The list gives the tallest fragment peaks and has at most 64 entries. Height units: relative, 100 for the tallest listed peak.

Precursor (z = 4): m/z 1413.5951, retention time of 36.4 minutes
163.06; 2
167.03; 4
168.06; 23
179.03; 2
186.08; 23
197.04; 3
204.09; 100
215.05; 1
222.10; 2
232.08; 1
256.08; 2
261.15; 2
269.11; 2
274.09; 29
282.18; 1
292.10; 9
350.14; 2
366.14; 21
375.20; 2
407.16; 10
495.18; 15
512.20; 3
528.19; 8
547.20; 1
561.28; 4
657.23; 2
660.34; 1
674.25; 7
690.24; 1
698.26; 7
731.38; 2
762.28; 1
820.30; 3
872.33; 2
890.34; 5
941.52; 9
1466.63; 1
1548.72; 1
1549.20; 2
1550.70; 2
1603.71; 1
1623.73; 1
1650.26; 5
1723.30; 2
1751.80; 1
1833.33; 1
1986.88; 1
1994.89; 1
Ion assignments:
- HexNAc-2H2O oxonium, 168.06
- HexNAc-H2O oxonium, 186.08
- HexNAc oxonium, 204.09
- y3, 261.15
- b2, 269.11
- NeuAc-H2O oxonium, 274.09
- internal PIA, 282.18
- NeuAc oxonium, 292.10
- HexHexNAc oxonium, 366.14
- y4, 375.20
- HexHexNAcFuc oxonium, 512.20
- Hex2HexNAc oxonium, 528.19
- b4, 547.20
- y5, 561.28
- HexHexNAcNeuAc oxonium, 657.23
- y6, 660.34
- y7, 731.38
- b6, 762.28
- b7-H2O, 872.33
- b7, 890.34
- y9, 941.52
- Y0²⁺, 1548.72
- Y1²⁺, 1650.26
- Y1+Fuc²⁺, 1723.30
- Y2²⁺, 1751.80
Peptide call: MHYDQSQPPYYN[Glycan:HexNAc5Hex5Fuc1NeuAc2]VTAM[Oxidation]NVPIAVWNGGK as its M+1 isotope
How sure: high, 90%
Matched intensity: 78%
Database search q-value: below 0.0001
Measured neutral mass: 5650.351 Da (M+1 peak)
Residues whose order the peaks leave open: M1-H2, Y3-D4, Q5-S6, P8-V18, P19-I20, G25-K27

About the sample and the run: Cleaved with trypsin. Fragmentation method: HCD.